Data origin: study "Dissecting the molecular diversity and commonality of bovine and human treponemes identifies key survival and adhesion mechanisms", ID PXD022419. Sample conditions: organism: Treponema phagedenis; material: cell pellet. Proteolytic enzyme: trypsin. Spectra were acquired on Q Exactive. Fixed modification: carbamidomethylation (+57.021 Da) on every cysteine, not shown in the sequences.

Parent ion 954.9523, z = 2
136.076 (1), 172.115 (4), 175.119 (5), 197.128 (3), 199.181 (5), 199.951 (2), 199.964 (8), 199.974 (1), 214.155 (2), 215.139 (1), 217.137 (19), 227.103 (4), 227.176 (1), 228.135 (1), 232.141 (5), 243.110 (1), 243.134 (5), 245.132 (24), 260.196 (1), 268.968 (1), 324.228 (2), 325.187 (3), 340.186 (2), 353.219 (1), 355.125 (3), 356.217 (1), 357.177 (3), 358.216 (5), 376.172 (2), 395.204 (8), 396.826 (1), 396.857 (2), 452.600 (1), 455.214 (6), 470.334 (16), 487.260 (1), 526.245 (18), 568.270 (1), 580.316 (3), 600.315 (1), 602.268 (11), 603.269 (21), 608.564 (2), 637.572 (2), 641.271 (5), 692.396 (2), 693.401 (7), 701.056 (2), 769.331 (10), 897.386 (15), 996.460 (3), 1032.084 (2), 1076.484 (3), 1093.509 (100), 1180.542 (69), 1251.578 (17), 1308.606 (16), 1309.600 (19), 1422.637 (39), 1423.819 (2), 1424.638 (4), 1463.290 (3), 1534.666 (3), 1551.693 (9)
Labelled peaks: y1 at 175.12, y2 at 232.14, y3 at 395.20, y4 at 526.25, y5 at 641.27, y6 at 769.33, y7 at 897.39, y8 at 996.46, y9 at 1093.51, y10 at 1180.54, y11 at 1251.58, y12 at 1308.61, y13 at 1422.64, y14 at 1551.69, b2 at 245.13, b3 at 358.22, b4 at 487.26, y9-NH3 at 1076.48, y14-NH3 at 1534.67, a2 at 217.14, int. PV at 197.13, int. LL-CO at 199.18, int. LE-CO at 215.14, int. LL at 227.18, int. VQ at 228.14, int. NGA at 243.11, int. LE at 243.13, int. PVQ at 325.19, int. LLE at 356.22, int. LEN at 357.18, int. PVQQD at 568.27, immonium Y at 136.08, y12 M+1 at 1309.60
Rank 1: MLLENGASPVQQDMYGR (0.99)
Theoretical neutral mass: 1907.8870 Da | Precursor error: +1.6 ppm | Intensity explained: 78% | Backbone bonds with an ion: 15 of 16 | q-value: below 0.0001 | Neutral mass: 1907.890 Da | Order not shown by the fragments: M1-L2